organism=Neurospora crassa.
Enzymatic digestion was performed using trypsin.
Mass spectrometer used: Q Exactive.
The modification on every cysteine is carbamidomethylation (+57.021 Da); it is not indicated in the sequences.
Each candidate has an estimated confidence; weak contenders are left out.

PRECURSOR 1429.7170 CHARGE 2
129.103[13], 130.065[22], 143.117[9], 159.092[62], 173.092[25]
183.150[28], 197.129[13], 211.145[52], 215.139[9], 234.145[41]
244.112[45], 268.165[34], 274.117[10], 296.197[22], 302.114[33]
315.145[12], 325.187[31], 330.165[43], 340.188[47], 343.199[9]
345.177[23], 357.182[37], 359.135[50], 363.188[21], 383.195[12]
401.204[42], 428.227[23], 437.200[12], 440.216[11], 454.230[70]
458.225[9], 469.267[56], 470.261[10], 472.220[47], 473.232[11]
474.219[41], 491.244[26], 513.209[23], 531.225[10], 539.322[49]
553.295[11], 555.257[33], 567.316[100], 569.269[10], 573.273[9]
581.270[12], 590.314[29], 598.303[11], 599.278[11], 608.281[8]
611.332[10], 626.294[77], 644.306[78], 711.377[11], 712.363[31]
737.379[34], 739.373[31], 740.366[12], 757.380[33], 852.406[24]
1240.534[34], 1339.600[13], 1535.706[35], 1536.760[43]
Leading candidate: ATLDWGIPLENLPVVSWDDFVQESK
Confidence in the match: almost certain, 99%
Modified residues: none; Theoretical neutral mass: 2857.4174 Da; Matched intensity: 62%; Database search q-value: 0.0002; Source protein: Acyl-CoA desaturase (NCU05259, Q7S8C6); Residues whose order the peaks leave open: A1-T2, L3-D4, W5-G6, P8-V14, S16-D18, S24-K25
Peak labels:
- y1-H2O, 129.103
- imm. W, 159.092
- b2, 173.092
- y2, 234.145
- b3-H2O, 268.165
- PVV internal, 296.197
- NLP internal, 325.187
- TLD internal, 330.165
- PLE internal, 340.188
- y3-H2O, 345.177
- DWG internal, 359.135
- y3, 363.188
- b4-H2O, 383.195
- b4, 401.204
- PLEN internal, 454.230
- LENL internal, 470.261
- LDWG internal, 472.220
- y4-H2O, 473.232
- y4-NH3, 474.219
- y4, 491.244
- PLENL internal, 567.316
- b5-H2O, 569.269
- y5, 590.314
- b6-H2O, 626.294
- b6, 644.306
- y6, 737.379
- b7-H2O, 739.373
- b7, 757.380
- y7, 852.406
- y10, 1240.534
- y11, 1339.600